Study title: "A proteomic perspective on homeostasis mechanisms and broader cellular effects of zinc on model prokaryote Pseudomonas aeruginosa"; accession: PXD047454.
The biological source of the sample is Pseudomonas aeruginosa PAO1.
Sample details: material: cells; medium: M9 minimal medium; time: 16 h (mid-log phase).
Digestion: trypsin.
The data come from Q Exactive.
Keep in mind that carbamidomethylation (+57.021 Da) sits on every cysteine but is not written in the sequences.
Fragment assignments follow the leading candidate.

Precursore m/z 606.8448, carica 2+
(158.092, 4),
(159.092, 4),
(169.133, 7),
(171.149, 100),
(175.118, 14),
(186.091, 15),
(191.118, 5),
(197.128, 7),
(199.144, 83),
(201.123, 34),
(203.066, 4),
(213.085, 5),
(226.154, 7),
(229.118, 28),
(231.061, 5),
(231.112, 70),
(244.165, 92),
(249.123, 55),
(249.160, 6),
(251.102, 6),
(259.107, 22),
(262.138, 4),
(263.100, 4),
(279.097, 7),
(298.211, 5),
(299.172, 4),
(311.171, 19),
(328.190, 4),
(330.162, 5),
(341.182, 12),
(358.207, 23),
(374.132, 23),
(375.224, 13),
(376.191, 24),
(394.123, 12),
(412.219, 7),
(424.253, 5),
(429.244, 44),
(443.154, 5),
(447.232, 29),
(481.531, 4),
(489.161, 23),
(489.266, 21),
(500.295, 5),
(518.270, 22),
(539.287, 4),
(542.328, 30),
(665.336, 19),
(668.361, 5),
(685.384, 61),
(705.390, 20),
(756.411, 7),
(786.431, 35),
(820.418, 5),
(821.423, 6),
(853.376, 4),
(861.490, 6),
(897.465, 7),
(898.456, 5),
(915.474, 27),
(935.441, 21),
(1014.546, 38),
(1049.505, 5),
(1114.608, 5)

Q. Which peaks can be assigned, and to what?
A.
a2	171.149
b2	199.144
y6	685.384
y9	1014.546
y7	786.431
y8	915.474
y4	489.266
internal-PVN	311.171
y3	375.224
y8-H2O	897.465
internal-TPVN	412.219
y6-NH3	668.361
internal-PVNL	424.253
y8-NH3	898.456
b3	298.211
internal-VET	330.162
y2	262.138

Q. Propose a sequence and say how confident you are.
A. VVVETPVNLDK
P(correct): 99%

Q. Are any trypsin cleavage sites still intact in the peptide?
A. No.